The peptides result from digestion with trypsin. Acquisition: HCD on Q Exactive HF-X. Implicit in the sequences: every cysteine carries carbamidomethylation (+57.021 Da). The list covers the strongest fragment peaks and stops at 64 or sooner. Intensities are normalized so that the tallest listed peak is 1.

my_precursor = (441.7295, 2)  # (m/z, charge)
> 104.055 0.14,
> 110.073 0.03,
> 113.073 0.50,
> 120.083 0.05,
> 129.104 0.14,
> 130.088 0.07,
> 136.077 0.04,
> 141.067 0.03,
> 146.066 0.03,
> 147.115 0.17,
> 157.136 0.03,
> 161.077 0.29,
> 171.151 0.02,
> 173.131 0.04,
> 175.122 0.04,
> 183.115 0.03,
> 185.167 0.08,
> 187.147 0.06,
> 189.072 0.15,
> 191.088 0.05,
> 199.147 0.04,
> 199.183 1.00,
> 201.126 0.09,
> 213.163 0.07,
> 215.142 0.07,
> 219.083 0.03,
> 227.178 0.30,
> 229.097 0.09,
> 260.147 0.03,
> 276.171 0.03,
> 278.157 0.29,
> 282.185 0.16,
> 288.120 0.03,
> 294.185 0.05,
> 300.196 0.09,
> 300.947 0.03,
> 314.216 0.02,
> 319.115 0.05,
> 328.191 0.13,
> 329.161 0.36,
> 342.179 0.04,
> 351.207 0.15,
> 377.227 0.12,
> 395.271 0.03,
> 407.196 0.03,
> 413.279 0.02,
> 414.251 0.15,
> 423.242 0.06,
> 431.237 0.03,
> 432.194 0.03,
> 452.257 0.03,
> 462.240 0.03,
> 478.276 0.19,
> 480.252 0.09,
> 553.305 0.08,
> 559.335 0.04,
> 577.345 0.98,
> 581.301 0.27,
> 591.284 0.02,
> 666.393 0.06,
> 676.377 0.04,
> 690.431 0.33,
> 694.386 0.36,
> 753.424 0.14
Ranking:
1. GMLTEGFK - confident, 99%
Modified residues: none; Chemical formula: C39H63N9O12S; Calculated monoisotopic mass: 881.4317 Da; Precursor mass error: +14.4 ppm; Explained intensity: 25%; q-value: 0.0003; Measured neutral mass: 881.444 Da; Stretches of unproven order: G1-M2
Labelled peaks: 104.055 = immonium M; 120.083 = immonium F; 129.104 = y1-H2O; 130.088 = y1-NH3; 147.115 = y1; 161.077 = a2; 189.072 = b2; 288.120 = internal TEG; 294.185 = y2; 351.207 = y3; 462.240 = y4-H2O; 480.252 = y4; 581.301 = y5; 676.377 = y6-H2O; 694.386 = y6